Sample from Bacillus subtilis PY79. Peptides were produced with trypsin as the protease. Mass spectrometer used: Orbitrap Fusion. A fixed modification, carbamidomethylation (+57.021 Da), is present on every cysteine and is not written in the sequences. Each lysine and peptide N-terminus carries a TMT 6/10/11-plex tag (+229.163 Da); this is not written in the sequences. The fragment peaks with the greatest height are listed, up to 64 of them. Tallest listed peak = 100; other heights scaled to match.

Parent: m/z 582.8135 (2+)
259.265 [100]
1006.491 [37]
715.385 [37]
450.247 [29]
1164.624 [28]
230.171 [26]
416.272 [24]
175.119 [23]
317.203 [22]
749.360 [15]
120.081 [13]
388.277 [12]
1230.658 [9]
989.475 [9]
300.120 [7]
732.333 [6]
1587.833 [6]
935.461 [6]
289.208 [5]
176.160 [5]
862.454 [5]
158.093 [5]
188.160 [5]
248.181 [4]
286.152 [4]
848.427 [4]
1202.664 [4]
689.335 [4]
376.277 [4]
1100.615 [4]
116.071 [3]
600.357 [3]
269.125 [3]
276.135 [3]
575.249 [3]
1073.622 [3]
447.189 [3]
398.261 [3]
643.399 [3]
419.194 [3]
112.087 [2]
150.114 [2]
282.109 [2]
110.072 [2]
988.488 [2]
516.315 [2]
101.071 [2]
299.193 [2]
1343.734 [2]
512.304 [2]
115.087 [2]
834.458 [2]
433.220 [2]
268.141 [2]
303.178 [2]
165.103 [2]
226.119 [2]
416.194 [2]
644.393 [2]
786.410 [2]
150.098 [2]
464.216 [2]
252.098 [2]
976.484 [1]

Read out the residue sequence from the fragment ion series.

The uncharged mass of the precursor at m/z 582.8135 (2+) is 1163.612 Da.

The y series is read from the C-terminus and starts from water plus a proton (19.018):
y1 175.119: +156.101 = R
y2 303.178: +128.059 = Q
y3 450.247: +147.069 = F
y ion 749.360: +299.113 = an unassigned stretch
y ion 848.427: +99.067 = V
Delta mass, final y ion to intact peptide (MH+): 316.19 = S with the terminal +229.16

We read the b series from the N-terminus, starting from a proton (1.007):
b1 317.203: +316.196 = S with the terminal +229.16
b2 416.272: +99.069 = V
b4 600.357: +184.085 = a gap that fits P + S (order open)
b5 715.385: +115.028 = D
b6 862.454: +147.069 = F
Remainder from the last b ion to MH+ minus water: 284.16 = a gap that fits Q + R (order open)

Partial sequence: SV[gap 184.085]DFQR.

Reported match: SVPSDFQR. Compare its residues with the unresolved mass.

184.085: PS, 184.085 by calculation
Total: 1163.614 Da calculated, 1163.612 Da from the precursor.

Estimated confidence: high
What each peak is:
* 101.071 = imm. Q
* 112.087 = imm. R-17
* 120.081 = imm. F
* 158.093 = y1-17
* 175.119 = y1
* 230.171 = tag ion
* 276.135 = internal-FQ
* 282.109 = internal-PSD-18
* 286.152 = y2-17
* 289.208 = a1
* 300.120 = internal-PSD
* 303.178 = y2
* 317.203 = b1
* 388.277 = a2
* 398.261 = b2-18
* 416.272 = b2
* 433.220 = y3-17
* 447.189 = internal-PSDF
* 450.247 = y3
* 575.249 = internal-PSDFQ
* 600.357 = b4
* 715.385 = b5
* 732.333 = y6-17
* 749.360 = y6
* 834.458 = a6
* 848.427 = y7
* 862.454 = b6
* 1164.624 = precursor